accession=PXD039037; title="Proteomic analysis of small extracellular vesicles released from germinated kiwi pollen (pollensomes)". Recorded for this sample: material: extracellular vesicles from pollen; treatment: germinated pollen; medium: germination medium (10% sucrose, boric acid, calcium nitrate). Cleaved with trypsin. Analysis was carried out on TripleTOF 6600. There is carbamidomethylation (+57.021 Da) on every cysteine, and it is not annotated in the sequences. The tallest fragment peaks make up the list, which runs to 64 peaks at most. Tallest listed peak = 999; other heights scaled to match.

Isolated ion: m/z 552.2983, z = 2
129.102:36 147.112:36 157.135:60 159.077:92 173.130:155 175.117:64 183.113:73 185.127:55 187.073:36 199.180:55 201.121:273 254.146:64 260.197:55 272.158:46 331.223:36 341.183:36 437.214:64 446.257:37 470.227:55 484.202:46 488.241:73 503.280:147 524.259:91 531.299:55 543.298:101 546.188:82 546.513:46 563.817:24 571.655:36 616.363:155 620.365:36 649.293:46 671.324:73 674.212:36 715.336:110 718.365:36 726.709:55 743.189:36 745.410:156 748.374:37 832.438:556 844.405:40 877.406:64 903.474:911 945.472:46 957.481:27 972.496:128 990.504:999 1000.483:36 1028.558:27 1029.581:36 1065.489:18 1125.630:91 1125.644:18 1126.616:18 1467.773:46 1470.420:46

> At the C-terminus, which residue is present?
Lysine, K.

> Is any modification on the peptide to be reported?
No reportable modification.

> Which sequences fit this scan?
ISASELGDALK
Match probability: 0.99

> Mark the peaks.
y1-H2O = 129.10 | y1 = 147.11 | int. SA = 159.08 | a2 = 173.13 | b2-H2O = 183.11 | int. AL = 185.13 | b2 = 201.12 | b3-H2O = 254.15 | y2 = 260.20 | b3 = 272.16 | b4-H2O = 341.18 | y4 = 446.26 | b5-H2O = 470.23 | y5 = 503.28 | precursor-H2O++ = 543.30 | y6 = 616.36 | y7 = 745.41 | y8 = 832.44 | b9 = 844.41 | y9 = 903.47 | b10 = 957.48 | y10-H2O = 972.50 | y10 = 990.50